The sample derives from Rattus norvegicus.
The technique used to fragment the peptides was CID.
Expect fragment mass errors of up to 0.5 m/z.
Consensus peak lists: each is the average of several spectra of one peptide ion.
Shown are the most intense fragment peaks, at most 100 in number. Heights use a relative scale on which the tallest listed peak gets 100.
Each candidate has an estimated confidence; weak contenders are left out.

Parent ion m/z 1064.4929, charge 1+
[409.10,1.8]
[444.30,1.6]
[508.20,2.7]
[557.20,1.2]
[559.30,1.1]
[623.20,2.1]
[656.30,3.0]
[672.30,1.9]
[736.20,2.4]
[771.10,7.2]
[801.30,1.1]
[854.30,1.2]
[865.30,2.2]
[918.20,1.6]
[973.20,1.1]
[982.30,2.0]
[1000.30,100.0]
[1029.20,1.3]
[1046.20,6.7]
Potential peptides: {"AQELDVDM[+15.9949]K": "99%"}
PTMs: oxidation on M8
Formula: C43H73N11O18S
Calculated mass: 1063.4856 Da
Intensity explained: 9%
Bonds covered: 5 of 8
Order taken from the database: A1-Q2, D7-K9
Annotation: y4 (508.20), y5 (623.20), y6 (736.20), y7 (865.30), b6 (656.30)